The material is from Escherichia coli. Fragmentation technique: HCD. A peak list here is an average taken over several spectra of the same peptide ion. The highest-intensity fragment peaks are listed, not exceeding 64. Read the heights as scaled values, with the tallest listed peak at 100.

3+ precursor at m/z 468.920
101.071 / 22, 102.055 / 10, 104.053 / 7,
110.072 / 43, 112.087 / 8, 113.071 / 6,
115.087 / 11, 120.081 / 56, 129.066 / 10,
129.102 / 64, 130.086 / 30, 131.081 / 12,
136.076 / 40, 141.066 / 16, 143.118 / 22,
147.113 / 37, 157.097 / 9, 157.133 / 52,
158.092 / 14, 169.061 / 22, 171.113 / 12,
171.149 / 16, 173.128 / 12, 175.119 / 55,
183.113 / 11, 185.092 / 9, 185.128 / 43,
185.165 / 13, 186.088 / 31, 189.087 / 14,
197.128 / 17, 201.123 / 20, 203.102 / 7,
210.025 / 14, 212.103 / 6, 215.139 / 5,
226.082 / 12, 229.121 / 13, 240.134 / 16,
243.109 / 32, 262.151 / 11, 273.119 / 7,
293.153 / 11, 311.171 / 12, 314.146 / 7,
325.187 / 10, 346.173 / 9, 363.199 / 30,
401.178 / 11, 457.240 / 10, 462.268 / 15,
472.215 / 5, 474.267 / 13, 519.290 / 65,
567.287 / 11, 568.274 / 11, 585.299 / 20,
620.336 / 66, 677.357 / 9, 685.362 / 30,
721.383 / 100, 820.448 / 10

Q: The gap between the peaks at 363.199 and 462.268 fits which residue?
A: It works out to 99.069, which fits valine (V) (residue mass 99.068).

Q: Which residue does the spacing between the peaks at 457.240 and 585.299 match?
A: The residue matching the gap of 128.059 is glutamine (Q), residue mass 128.059.

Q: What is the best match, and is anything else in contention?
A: IASANQVTTGVTSR
Certainty: 99%
Other contenders: none in contention

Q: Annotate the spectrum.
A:
101.071,imm. Q
112.087,imm. R-NH3
129.102,int(GV-CO)
157.097,int(GV)
157.133,a2
158.092,y1-NH3
173.128,int(VT-CO)
175.119,y1
183.113,int(VT-H2O)
185.092,int(TT-H2O)
185.128,b2
186.088,int(AN)
189.087,int(TS)
201.123,int(VT)
203.102,int(TT)
243.109,int(NQ)
262.151,y2
273.119,int(SAN)
314.146,int(ANQ)
325.187,b4-H2O
346.173,y3-NH3
363.199,y3
401.178,int(SANQ)
457.240,b5
462.268,y4
519.290,y5
568.274,b6-NH3
585.299,b6
620.336,y6
721.383,y7
820.448,y8

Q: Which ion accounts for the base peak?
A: The signal at m/z 721.383 corresponds to y7, namely the last 7 residues (TTGVTSR), charge 1+.